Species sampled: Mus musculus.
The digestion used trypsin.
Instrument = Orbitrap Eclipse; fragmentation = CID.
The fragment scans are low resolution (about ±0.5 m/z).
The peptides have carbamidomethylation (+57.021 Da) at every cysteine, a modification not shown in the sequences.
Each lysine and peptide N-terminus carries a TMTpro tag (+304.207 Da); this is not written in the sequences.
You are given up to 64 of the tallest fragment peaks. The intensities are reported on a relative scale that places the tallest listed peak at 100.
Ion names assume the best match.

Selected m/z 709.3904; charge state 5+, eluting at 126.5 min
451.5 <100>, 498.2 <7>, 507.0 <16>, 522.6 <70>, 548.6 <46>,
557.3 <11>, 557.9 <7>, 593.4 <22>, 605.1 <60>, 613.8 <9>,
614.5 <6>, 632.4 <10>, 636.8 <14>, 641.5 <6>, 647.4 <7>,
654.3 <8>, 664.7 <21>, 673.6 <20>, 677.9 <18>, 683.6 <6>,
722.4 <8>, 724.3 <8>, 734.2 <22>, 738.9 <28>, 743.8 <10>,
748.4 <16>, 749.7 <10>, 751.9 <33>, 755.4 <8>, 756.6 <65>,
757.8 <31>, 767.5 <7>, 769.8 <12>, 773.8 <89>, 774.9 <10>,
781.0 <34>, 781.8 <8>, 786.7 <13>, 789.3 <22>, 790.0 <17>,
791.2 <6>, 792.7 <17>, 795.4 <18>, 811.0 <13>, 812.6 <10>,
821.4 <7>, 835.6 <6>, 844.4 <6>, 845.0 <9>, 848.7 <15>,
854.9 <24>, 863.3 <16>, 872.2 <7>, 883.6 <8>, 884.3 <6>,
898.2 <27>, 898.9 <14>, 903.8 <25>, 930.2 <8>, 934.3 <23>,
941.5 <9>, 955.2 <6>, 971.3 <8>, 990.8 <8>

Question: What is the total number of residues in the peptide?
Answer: Peptide length = 23 residues.

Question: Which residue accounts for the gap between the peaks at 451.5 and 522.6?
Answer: The gap comes to 71.1. The residue that fits is alanine (A), residue mass 71.0.

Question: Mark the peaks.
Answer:
* 451.5 = y1
* 522.6 = y2
* 593.4 = y3
* 835.6 = y5
* 755.4 = b4
* 883.6 = b5
* 872.2 = b13++
* 863.3 = b13-H2O++

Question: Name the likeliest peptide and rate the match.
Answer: TFTTQETITNAETAKEWFLEAAK 99%

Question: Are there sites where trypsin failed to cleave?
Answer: Missed sites: 1, after K15.

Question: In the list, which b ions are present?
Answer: b4, b5 and b13.

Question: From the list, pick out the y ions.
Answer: y1, y2, y3 and y5.

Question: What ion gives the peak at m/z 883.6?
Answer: mz=883.6; ion=b5; description=the first 5 residues (TFTTQ), charge 1+